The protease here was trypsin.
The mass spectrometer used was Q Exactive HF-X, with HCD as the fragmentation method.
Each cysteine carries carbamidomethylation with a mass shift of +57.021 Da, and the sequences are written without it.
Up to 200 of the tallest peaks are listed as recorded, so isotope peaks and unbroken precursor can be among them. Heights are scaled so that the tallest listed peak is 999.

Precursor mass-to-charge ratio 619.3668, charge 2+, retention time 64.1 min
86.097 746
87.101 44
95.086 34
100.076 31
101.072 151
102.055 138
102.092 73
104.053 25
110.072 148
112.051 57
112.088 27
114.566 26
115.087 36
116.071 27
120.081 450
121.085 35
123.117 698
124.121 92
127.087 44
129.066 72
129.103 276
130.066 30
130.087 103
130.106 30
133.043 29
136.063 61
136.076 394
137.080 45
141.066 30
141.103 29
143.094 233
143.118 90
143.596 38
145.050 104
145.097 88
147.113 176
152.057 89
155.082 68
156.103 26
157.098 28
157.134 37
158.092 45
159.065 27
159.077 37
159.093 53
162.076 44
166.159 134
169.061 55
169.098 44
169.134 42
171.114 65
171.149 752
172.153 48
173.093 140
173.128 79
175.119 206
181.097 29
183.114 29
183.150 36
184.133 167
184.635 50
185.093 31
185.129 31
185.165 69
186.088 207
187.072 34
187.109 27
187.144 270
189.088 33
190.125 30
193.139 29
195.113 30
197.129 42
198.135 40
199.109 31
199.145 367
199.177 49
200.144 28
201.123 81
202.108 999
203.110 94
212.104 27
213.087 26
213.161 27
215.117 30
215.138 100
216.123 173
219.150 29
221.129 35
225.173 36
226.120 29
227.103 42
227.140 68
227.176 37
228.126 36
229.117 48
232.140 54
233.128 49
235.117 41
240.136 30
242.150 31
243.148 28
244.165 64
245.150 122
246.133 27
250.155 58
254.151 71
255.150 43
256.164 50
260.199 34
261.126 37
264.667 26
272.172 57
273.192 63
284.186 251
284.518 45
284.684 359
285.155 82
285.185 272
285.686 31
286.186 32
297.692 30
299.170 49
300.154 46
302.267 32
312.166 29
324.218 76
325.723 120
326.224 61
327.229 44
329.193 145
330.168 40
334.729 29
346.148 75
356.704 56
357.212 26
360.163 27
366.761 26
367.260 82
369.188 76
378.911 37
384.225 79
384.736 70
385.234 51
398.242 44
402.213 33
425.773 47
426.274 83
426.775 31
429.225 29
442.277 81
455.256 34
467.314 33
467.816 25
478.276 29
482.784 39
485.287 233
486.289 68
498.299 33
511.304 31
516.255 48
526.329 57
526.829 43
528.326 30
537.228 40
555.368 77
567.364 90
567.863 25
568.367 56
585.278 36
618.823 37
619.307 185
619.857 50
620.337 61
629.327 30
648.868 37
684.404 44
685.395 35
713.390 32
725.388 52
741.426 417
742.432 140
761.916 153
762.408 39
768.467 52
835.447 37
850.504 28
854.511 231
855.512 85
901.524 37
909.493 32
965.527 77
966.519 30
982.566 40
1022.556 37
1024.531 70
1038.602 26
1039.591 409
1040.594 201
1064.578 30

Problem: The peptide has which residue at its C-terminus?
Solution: R, that is, arginine.

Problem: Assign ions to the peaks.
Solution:
- 171.15: a2
- 86.10: imm L/I
- 741.43: y7
- 1039.59: y10
- 199.15: b2
- 854.51: y8
- 175.12: y1
- 1040.59: y10 isotope
- 101.07: imm Q
- 329.19: y3
- 742.43: y7 isotope
- 855.51: y8 isotope
- 285.16: VGQ internal
- 442.28: y4
- 384.23: b4
- 555.37: y5
- 272.17: y2
- 256.16: b3
- 299.17: GQL internal
- 172.15: a2 isotope
- 300.15: LGQ[Deamidated] internal
- 158.09: y1-NH3
- 398.24: VGQL internal
- 87.10: imm L/I isotope
- 684.40: y6
- 982.57: y9
- 1022.56: y10-NH3
- 312.17: y3-NH3
- 112.09: imm R-NH3

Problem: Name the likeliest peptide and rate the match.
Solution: VVGQLGQ[Deamidated]ILGPR [99%]